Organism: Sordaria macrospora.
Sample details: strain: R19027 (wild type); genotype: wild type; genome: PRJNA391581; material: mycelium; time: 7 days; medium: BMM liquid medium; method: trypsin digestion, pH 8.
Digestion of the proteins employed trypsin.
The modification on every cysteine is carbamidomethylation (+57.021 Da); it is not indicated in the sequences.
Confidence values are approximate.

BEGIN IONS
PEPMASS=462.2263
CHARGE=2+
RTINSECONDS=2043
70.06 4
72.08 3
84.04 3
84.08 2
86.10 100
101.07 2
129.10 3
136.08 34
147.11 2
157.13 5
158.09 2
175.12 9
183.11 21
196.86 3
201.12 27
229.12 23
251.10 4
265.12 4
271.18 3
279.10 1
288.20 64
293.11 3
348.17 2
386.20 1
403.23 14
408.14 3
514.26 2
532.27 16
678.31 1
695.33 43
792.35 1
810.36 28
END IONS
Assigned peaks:
84.04 imm E-H2O
86.10 imm L/I
136.08 imm Y
158.09 y1-NH3+
175.12 y1+
201.12 a2+
229.12 b2+
251.10 int(DY-CO)
265.12 int(YE-CO)
271.18 y2-NH3+
279.10 int(DY)
288.20 y2+
293.11 int(YE)
348.17 y5++
386.20 y3-NH3+
403.23 y3+
408.14 int(DYE)
514.26 y4-H2O+
532.27 y4+
678.31 y5-NH3+
695.33 y5+
792.35 y6-H2O+
810.36 y6+
Plausible peptides:
1) LDYEDLR	firm, 99%
PTMs: none
Chemical formula: C40H62N10O15
Calculated mass: 922.4396 Da
Precursor mass error: -1.7 ppm
Intensity explained: 90%
Bond coverage: 6 of 6
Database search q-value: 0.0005
Measured neutral mass: 922.438 Da